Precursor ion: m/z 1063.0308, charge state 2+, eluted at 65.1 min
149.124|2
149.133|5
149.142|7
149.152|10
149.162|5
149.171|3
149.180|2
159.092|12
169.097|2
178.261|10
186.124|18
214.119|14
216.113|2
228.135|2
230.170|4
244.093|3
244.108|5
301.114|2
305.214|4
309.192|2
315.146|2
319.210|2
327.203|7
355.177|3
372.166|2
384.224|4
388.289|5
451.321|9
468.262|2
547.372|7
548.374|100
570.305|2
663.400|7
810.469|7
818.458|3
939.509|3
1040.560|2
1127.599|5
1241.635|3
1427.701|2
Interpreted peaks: 451.32 is y1+ | 548.37 is y2+ | 663.40 is y3+ | 810.47 is y4+ | 939.51 is y5+ | 1040.56 is y6+ | 1127.60 is y7+ | 1241.64 is y8+ | 1427.70 is y10+ | 214.12 is b2+ | 327.20 is b3+ | 384.22 is b4+ | 570.31 is b5+ | 309.19 is b3-H2O+ | 186.12 is a2+ | 216.11 is int(GW-CO) | 244.09 is int(QD) | 244.11 is int(GW) | 301.11 is int(DAN) | 315.15 is int(WQ) | 372.17 is int(GWQ) | 159.09 is imm. W | 305.21 is intact tag
Possible peptides:
- NVLGWQDANSTEFDPK[TMTpro]	confident
Chemical formula: C88[13C]7H142N22[15N]2O31
Calculated monoisotopic mass: 2124.0448 Da
Protein: CTP synthase 1 (Ctps1, P70698)
Protein's organism: Mus musculus
Observed mass: 2124.047 Da
Order taken from the database: N1-V2, D7-A8

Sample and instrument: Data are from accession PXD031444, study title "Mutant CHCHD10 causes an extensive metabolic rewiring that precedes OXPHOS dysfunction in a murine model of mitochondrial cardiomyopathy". The sample material stems from Mus musculus. Proteolytic enzyme: trypsin. MS2 spectra: HCD, acquired on Orbitrap Fusion Lumos.